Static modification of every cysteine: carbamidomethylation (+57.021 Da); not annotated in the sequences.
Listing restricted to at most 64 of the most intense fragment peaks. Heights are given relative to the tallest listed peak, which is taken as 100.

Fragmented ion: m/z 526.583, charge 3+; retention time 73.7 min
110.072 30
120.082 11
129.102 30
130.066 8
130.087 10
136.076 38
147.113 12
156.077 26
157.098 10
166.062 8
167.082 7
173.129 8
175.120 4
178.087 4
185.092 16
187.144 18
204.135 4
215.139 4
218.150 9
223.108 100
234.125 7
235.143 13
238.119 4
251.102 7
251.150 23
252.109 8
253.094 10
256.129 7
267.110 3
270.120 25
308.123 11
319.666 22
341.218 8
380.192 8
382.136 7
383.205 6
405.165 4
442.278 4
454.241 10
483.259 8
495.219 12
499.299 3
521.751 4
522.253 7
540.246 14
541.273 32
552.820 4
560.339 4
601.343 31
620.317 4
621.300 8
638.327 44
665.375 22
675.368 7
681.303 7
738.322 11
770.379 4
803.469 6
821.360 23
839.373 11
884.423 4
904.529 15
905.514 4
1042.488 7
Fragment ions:
  156.077 y1 +H
  270.120 y2 +N
  383.205 y3 +I
  454.241 y4 +A
  541.273 y5 +S
  638.327 y6 +P
  319.666 y6^2
  251.150 b2 +IH
  380.192 b3 +E
  495.219 b4 +D
  681.303 b5 +W
  738.322 b6 +G
  839.373 b7 +T
  252.109 y2-H2O
  253.094 y2-NH3
  620.317 y6-H2O
  621.300 y6-NH3
  821.360 b7-H2O
  238.119 PSA-H2O internal
  256.129 PSA internal
  382.136 HED internal
  483.259 PSAIN internal
  110.072 imm H
ID: IHEDWGTTPSAINH
Chance of being right: 99%
Other contenders: none
Elemental formula: C69H100N20O23
Calculated monoisotopic mass: 1576.7270 Da
Intensity explained: 41%
Backbone bonds with an ion: 12 of 13
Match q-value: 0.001
Protein: Urease subunit beta (ureB, P69996)
Location: 220-233
Protein's organism: Helicobacter pylori
Measured neutral mass: 1576.727 Da
Termini: one end was not made by the enzyme
Order taken from the database: I1-H2

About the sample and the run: The sample: organism: Helicobacter pylori. The enzyme used for digestion was trypsin.